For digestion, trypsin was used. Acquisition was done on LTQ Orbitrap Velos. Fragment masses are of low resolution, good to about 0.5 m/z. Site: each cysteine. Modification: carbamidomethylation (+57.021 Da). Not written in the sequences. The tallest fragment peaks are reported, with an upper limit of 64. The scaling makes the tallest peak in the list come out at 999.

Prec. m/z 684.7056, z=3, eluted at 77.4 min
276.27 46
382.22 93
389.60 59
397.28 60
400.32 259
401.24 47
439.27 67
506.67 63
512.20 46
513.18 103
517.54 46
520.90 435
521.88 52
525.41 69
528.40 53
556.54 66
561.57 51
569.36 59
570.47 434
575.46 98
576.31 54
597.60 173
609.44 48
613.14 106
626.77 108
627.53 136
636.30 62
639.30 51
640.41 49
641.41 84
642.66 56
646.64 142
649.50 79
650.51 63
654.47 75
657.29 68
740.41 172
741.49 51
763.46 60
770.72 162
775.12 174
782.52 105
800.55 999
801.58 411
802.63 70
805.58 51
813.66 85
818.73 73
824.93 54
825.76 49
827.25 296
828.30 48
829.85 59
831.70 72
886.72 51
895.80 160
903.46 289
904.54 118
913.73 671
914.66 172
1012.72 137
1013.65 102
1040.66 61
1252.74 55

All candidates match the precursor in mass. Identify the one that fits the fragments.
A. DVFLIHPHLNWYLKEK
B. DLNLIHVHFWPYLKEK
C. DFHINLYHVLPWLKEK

Answer: C

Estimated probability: 0.99
Annotated peaks: 276.27 [y(2)], 517.54 [y(4)], 800.55 [y(6)], 913.73 [y(7)], 1012.72 [y(8)], 575.46 [y(9)++], 770.72 [y(12)++], 827.25 [y(13)++], 895.80 [y(14)++], 597.60 [y(14)+++], 646.64 [y(15)+++], 400.32 [b(3)], 740.41 [b(6)], 903.46 [b(7)], 1040.66 [b(8)], 520.90 [b(8)++], 570.47 [b(9)++], 1252.74 [b(10)], 626.77 [b(10)++], 824.93 [b(13)++], 782.52 [y(6)-H2O], 382.22 [b(3)-H2O], 609.44 [b(5)-H2O], 401.24 [b(3) M+1], 741.49 [b(6) M+1], 801.58 [y(6) M+1], 904.54 [b(7) M+1], 914.66 [y(7) M+1], 1013.65 [y(8) M+1]